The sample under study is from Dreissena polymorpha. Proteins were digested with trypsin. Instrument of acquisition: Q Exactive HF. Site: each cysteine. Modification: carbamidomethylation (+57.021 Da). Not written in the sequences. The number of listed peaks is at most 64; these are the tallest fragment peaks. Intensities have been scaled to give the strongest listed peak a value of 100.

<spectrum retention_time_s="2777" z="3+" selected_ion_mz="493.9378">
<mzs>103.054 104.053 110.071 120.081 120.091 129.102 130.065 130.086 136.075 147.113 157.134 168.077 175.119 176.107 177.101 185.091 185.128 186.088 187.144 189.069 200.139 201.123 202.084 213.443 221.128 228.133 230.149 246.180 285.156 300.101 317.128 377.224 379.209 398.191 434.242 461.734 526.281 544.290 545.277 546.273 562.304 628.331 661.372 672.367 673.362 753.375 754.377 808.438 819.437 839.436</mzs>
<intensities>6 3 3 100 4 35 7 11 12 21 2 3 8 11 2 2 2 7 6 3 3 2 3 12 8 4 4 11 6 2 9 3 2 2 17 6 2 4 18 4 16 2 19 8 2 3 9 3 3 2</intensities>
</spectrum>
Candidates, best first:
#1 TKALNSGFVQGMVK, probability 0.99
Modifications: none; Theoretical neutral mass: 1478.7915 Da; Precursor mass error: +0.0 ppm; Share of listed intensity explained: 71%; Bonds covered: 8 of 13; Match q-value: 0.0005; Organism: Dreissena polymorpha; Neutral mass: 1478.792 Da; Order taken from the database: T1-K2, A3-G7
Fragment ions: 147.11: y1 | 246.18: y2 | 377.22: y3 | 434.24: y4 | 562.30: y5 | 661.37: y6 | 808.44: y7 | 230.15: b2 | 672.37: b7 | 819.44: b8 | 129.10: y1-H2O | 130.09: y1-NH3 | 545.28: y5-NH3 | 157.13: AL-CO internal | 185.13: AL internal | 186.09: QG internal | 189.07: GM internal | 200.14: KA internal | 202.08: NS internal | 228.13: LN internal | 285.16: VQG internal | 317.13: QGM internal | 104.05: imm M | 120.08: imm F